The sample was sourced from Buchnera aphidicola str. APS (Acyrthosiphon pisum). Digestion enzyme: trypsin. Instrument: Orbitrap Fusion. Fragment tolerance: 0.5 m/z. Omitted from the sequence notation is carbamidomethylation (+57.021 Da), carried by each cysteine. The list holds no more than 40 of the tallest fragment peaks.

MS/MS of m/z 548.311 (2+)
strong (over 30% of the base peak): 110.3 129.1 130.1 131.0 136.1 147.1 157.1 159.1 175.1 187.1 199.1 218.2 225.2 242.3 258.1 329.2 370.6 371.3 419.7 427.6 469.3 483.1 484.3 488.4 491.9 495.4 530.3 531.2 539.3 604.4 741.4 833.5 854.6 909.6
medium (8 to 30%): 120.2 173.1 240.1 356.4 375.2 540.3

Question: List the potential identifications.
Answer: IQIHSIEQK
P(correct): 0.99
Other candidates: none found

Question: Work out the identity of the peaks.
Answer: b2 at 242.3 | y1 at 147.1 | precursor-H2O 2+ at 539.3 | y7 at 854.6 | y6 at 741.4 | y6 2+ at 371.3 | y5 at 604.4 | b2-NH3 at 225.2 | imm H at 110.3 | y8 2+ at 491.9

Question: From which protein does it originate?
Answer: UPF0162 protein BU173 (BU173, P57270), residues 256 to 264.

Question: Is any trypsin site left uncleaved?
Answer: No missed cleavages.

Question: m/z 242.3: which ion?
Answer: Peak at m/z 242.3, assigned b2: the first 2 residues (IQ), charge 1+.